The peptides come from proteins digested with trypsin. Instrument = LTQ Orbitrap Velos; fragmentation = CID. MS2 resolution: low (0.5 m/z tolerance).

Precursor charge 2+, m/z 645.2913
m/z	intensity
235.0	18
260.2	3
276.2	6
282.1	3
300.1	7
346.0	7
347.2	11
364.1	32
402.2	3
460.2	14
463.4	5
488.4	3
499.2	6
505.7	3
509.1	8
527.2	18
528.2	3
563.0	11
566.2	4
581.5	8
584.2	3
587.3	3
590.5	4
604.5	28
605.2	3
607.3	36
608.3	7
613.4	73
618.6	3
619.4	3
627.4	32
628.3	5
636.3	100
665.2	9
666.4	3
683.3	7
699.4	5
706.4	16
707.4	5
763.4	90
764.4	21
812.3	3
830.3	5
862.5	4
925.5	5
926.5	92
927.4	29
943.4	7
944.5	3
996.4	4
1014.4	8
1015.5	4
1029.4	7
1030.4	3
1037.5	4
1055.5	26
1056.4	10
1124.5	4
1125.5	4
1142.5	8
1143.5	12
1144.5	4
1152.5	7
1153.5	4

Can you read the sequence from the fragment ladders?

The precursor ion (m/z 645.2913, charge 2+) has a neutral mass of 1288.568 Da.

Start at 19.018 (water plus a proton) and follow the y series from the C-terminus:
y2 276.2: +257.2 = a gap (could be A + W, or E + K/Q, or R + T, in either order)
y3 347.2: +71.0 = A
y4 460.2: +113.0 = L/I
y5 607.3: +147.1 = possibly F, or M(+15.99)
y6 706.4: +99.1 = V
y7 763.4: +57.0 = G
y8 926.5: +163.1 = Y
y9 1055.5: +129.0 = E
y10 1142.5: +87.0 = S
What remains between the final y ion and the whole peptide (MH+)? 147.1 = possibly F, or M(+15.99)

b ions in order from the N-terminus, measured from a proton (1.007):
b ion 235.0: +234.0 = a gap (residues unknown)
b ion 364.1: +129.1 = E
b ion 527.2: +163.1 = Y
b ion 584.2: +57.0 = G
b ion 683.3: +99.1 = V
b ion 830.3: +147.0 = possibly F, or M(+15.99)
b ion 943.4: +113.1 = L/I
b ion 1014.4: +71.0 = A
b ion 1143.5: +129.1 = E
Whole peptide (MH+, less water) minus the last b ion: 128.1 = K/Q

Together the steps give {147.1}SEYGV{147.0}LAE(K/Q), with each open stretch written as its mass. L stands for leucine or isoleucine, which have the same mass.

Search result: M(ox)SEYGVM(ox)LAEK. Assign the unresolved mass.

Gap 147.1 -> M(ox) (147.035)
Gap 147.0 -> M(ox) (147.035)
Its calculated mass is 1288.568 Da, and the precursor gives 1288.568.

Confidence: high, 99%
Assignments: p-H2O^2 = 636.3, y8 = 926.5, y7 = 763.4, y5 = 607.3, b3 = 364.1, y8+i = 927.4, y9 = 1055.5, y7+i = 764.4, b4 = 527.2, b2 = 235.0, y6 = 706.4, y4 = 460.2, b10 = 1143.5, y10-H2O^2 = 563.0, y3 = 347.2, y9+i = 1056.4, b6-H2O = 665.2, b9 = 1014.4, b4-H2O = 509.1, y10 = 1142.5, b6 = 683.3, y5+i = 608.3, b3-H2O = 346.0, b8 = 943.4, a4 = 499.2, y2 = 276.2, b7 = 830.3, y6+i = 707.4, y9-H2O = 1037.5, b5-H2O = 566.2, b9-H2O = 996.4, y10-H2O = 1124.5, b9+i = 1015.5, b10+i = 1144.5, b7-H2O = 812.3, b8+i = 944.5, b5 = 584.2, b6-H2O+i = 666.4